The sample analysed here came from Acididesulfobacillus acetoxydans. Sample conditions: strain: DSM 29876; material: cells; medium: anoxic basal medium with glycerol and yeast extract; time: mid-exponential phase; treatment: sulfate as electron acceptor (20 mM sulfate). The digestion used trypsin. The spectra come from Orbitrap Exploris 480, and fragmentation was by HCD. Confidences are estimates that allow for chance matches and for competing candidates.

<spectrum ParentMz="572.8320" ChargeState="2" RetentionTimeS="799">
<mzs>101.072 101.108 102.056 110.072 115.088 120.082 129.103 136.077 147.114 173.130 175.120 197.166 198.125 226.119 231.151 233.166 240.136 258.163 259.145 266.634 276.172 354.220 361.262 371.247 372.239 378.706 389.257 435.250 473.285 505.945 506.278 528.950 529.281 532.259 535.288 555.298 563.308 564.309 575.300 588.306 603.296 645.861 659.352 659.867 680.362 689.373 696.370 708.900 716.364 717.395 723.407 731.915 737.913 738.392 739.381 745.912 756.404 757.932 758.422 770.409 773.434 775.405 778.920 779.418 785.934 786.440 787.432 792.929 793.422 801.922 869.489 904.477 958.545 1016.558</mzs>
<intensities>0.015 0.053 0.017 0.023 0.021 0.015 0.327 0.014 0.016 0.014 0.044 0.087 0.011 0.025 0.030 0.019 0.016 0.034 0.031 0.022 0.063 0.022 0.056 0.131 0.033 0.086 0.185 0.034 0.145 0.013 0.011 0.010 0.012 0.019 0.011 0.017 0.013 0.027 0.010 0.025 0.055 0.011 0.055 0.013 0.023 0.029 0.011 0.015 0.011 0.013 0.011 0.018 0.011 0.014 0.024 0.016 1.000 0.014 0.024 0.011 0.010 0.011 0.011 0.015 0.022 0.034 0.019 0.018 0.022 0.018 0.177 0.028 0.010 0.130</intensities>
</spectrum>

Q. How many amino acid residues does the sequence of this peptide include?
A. 11 amino acid residues.

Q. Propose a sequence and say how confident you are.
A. KFIPADGGIAR - near certain

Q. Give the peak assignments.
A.
101.11	a1
120.08	imm(F)
175.12	y1
258.16	b2-H2O
259.15	b2-NH3
276.17	b2
361.26	a3
371.25	b3-H2O
378.71	y8²⁺
389.26	b3
435.25	y9²⁺
473.29	y5
659.35	y7
738.39	y8-H2O
739.38	y8-NH3
756.40	y8
869.49	y9
1016.56	y10

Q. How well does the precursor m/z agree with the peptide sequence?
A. m/z (calc) = 572.8273; error = +8.2 ppm.

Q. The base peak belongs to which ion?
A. m/z 756.404 is assigned as y8, that is, the last 8 residues (PADGGIAR), charge 1+.